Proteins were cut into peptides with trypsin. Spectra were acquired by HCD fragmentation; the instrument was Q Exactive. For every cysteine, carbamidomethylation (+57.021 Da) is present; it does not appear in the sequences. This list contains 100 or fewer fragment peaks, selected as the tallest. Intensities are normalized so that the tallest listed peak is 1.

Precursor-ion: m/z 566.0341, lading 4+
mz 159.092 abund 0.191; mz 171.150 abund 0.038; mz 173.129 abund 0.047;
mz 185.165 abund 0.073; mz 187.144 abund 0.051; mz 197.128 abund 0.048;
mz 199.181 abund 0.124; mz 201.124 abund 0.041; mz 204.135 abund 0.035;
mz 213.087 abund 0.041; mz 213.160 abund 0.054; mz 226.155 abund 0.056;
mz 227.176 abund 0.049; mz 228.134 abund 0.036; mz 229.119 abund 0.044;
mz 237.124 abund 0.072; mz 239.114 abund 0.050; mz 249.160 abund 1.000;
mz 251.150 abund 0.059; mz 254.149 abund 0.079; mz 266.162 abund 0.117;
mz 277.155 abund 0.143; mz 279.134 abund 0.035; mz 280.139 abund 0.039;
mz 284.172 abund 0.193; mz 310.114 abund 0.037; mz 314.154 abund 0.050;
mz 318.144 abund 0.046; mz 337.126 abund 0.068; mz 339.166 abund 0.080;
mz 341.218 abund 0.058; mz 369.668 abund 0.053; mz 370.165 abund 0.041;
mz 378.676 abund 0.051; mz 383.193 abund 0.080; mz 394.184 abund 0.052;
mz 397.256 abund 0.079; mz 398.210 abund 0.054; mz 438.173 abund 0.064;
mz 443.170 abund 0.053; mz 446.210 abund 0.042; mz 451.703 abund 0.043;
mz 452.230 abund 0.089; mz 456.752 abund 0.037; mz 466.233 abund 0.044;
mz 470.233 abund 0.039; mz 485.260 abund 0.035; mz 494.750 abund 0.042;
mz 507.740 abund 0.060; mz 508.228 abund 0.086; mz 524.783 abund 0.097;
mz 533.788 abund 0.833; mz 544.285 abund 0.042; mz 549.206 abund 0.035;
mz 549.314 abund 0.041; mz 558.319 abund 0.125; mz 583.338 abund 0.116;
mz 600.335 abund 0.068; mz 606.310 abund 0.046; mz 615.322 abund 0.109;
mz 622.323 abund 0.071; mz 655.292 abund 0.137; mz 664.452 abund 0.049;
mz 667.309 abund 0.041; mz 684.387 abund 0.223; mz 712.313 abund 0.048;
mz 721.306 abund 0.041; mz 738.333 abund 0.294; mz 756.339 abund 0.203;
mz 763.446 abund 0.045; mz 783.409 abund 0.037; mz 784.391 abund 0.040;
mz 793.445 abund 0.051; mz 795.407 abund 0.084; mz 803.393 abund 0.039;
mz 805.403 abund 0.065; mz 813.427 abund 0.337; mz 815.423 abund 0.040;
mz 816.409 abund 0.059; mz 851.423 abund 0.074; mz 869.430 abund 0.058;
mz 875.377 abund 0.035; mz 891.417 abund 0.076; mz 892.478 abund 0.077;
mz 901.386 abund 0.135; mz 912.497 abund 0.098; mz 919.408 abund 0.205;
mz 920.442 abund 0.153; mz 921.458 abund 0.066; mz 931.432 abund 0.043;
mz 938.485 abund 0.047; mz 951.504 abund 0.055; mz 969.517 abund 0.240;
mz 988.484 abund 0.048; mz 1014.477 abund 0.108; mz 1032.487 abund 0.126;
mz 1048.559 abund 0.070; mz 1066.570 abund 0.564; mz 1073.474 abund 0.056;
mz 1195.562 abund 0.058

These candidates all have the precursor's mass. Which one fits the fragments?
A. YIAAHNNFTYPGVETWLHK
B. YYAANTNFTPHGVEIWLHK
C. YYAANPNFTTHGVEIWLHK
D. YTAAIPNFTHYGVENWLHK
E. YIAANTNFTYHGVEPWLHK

Final answer: A, YIAAHNNFTYPGVETWLHK.

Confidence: high, 99%
Fragment ions:
m/z 249.16: a2
m/z 533.79: y9²⁺
m/z 1066.57: y9
m/z 813.43: y6
m/z 969.52: y8
m/z 684.39: y5
m/z 284.17: y2
m/z 159.09: imm(W)
m/z 277.16: b2
m/z 1032.49: b9
m/z 266.16: y2-H2O
m/z 583.34: y4
m/z 615.32: y10²⁺
m/z 1014.48: b9-H2O
m/z 912.50: y7
m/z 524.78: y9-H2O²⁺
m/z 508.23: b9-NH3²⁺
m/z 795.41: y6-H2O
m/z 383.19: int(PGVE)
m/z 397.26: y3
m/z 254.15: int(PGV)
m/z 1048.56: y9-H2O
m/z 507.74: b9-H2O²⁺
m/z 251.15: int(LH)
m/z 1195.56: b10
m/z 951.50: y8-H2O
m/z 398.21: y6-H2O²⁺
m/z 394.18: int(AAHN)
m/z 606.31: y10-H2O²⁺
m/z 318.14: int(YPG)
m/z 229.12: int(VE)
m/z 466.23: b8²⁺
m/z 931.43: b8
m/z 201.12: int(VE-CO)
m/z 280.14: int(AAH)
m/z 456.75: y7²⁺
m/z 485.26: y8²⁺